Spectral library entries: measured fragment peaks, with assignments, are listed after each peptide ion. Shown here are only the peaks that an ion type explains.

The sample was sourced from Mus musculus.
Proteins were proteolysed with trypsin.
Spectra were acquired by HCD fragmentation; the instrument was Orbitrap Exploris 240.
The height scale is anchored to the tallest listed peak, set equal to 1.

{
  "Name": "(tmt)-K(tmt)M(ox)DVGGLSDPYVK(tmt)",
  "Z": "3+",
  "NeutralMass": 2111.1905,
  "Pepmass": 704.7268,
  "msms": [[136.074, 0.298, "imm Y"], [230.166, 0.727, "whole tag"], [376.270, 0.685, "y1"], [425.242, 0.187, "b3²⁺"], [475.338, 0.316, "y2"], [531.795, 0.175, "b6²⁺"], [588.343, 0.143, "b7²⁺"], [638.399, 0.216, "y3"], [689.366, 0.106, "b9²⁺"], [735.447, 1.000, "y4"], [1313.725, 0.178, "b9-CH4SO"]]
}
Match probability: 0.99